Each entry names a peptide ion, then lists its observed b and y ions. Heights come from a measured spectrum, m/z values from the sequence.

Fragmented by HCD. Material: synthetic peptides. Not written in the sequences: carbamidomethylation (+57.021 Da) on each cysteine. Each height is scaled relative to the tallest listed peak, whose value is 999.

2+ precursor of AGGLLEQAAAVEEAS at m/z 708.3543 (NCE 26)
106.050 290 y1
177.087 649 y2
186.087 50 b3
299.171 410 b4
306.130 240 y3
412.255 390 b5
435.172 380 y4
534.241 180 y5
541.298 330 b6
605.278 110 y6
669.357 340 b7
676.315 100 y7
740.394 430 b8
747.352 80 y8
811.431 639 b9
875.411 80 y9
882.468 999 b10
981.536 999 b11
1004.453 40 y10
1110.579 609 b12
1117.537 50 y11
1239.622 260 b13

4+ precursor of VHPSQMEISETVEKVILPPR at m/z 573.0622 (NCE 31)
175.119 230 y1
185.116 30 y3++
237.135 370 b2
272.172 100 y2
369.224 999 y3
405.184 140 b7++
411.782 40 y7++
421.219 30 b4
476.303 30 y8++
482.309 539 y4
505.242 20 b9++
525.837 60 y9++
549.278 440 b5
576.361 330 y10++
595.393 370 y5
620.287 20 b11++
640.882 220 y11++
680.318 350 b6
684.398 999 y12++
694.461 330 y6
734.343 60 b13++
740.940 619 y13++
805.462 200 y14++
809.361 609 b7
822.556 150 y7
847.925 110 b15++
904.467 30 b16++
922.445 110 b8
951.599 220 y8
978.527 40 y17++
1050.667 30 y9
1151.715 20 y10

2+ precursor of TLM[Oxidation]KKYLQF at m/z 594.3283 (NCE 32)
166.086 529 y1
215.139 999 b2
294.145 380 y2
362.174 120 b3
447.760 110 b7++
487.262 639 y7++
511.789 270 b8++
543.804 260 y8++
618.364 110 b5
698.387 280 y5
781.428 230 b6
826.482 519 y6
894.512 320 b7
973.518 609 y7

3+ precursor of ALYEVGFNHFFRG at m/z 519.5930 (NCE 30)
185.128 330 b2
232.140 40 y2
332.172 70 y5++
348.192 50 b3
379.209 150 y3
389.193 80 y6++
462.727 110 y7++
477.234 30 b4
491.238 689 y8++
526.277 220 y4
540.772 999 y9++
605.294 490 y10++
663.336 190 y5
686.825 939 y11++
743.367 40 y12++
777.379 200 y6
924.448 70 y7
981.469 380 y8
1080.537 180 y9
1209.580 20 y10

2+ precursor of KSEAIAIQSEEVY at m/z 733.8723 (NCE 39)
182.081 799 y1
216.134 110 b2
281.150 260 y2
300.671 30 b6++
345.177 100 b3
357.213 70 b7++
416.214 260 b4
421.243 20 b8++
464.759 40 b9++
529.298 579 b5
600.335 999 b6
713.419 619 b7
841.478 160 b8
928.510 80 b9
1057.552 100 b10
1186.595 70 b11

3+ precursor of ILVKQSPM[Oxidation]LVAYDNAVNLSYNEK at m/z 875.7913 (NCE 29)
147.113 111 y1
227.175 599 b2
276.155 67 y2
326.244 89 b3
383.745 111 b7++
390.198 266 y3
457.262 999 b8++
513.804 621 b9++
553.262 333 y4
563.339 244 b10++
582.397 89 b5
598.857 133 b11++
640.294 688 y5
669.429 244 b6
753.378 244 y6
794.924 44 b14++
830.442 244 b15++
867.421 999 y7
913.518 422 b8
966.489 688 y8
993.540 111 b18++
1026.602 311 b9
1037.526 266 y9
1125.670 266 b10
1151.569 377 y10
1196.707 200 b11
1266.596 511 y11
1429.659 400 y12
1500.697 422 y13
1599.765 67 y14

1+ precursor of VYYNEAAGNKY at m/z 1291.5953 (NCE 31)
263.139 579 b2
310.176 519 y2
424.219 290 y3
426.202 110 b3
481.241 599 y4
540.245 140 b4
552.278 999 y5
623.315 869 y6
669.288 539 b5
740.325 300 b6
752.357 370 y7
811.362 180 b7
866.400 420 y8
1029.464 360 y9
1110.521 250 b10
1192.527 130 y10

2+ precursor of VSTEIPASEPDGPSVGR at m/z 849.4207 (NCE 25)
232.140 30 y2
417.198 230 b4
530.282 180 b5
572.315 100 y6
584.783 210 y12++
641.325 50 y13++
784.395 150 y8
785.404 50 b8
913.437 30 y9
914.447 30 b9
1000.469 40 y10
1071.506 30 y11
1168.559 999 y12
1281.643 30 y13

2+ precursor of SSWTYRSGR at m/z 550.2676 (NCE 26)
175.071 384 b2
175.119 538 y1
232.140 115 y2
319.172 480 y3
319.672 327 y5++
361.151 135 b3
370.196 288 y6++
462.198 154 b4
463.236 999 y7++
506.752 384 y8++
638.337 288 y5
739.385 327 y6
781.363 327 b6
925.416 749 b8

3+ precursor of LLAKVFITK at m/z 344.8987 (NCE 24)
147.113 90 y1
227.175 90 b2
248.160 170 y2
361.245 90 y3
368.242 270 y6++
403.760 969 y7++
460.302 999 y8++
508.313 200 y4
525.376 10 b5
607.381 460 y5
672.444 40 b6
735.476 150 y6
806.513 80 y7

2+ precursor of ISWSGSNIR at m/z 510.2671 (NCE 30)
175.119 60 y1
201.123 220 b2
288.203 20 y2
402.246 20 y3
410.209 100 y7++
489.278 50 y4
546.299 470 y5
633.331 999 y6
819.411 719 y7
906.443 729 y8

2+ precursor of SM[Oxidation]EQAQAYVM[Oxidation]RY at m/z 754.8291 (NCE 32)
235.075 999 b2
338.182 210 y2
364.117 440 b3
485.218 310 y3
492.176 230 b4
563.213 210 b5
584.286 380 y4
747.349 390 y5
762.309 50 b7
818.387 480 y6
925.372 10 b8
946.445 390 y7
1017.482 400 y8
1145.541 150 y9
1274.583 180 y10

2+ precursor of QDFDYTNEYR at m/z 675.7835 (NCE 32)
175.119 210 y1
244.093 300 b2
338.182 470 y2
391.161 90 b3
467.225 150 y3
506.188 40 b4
581.268 430 y4
682.315 999 y5
845.379 899 y6
960.406 639 y7
1107.474 559 y8
1222.501 190 y9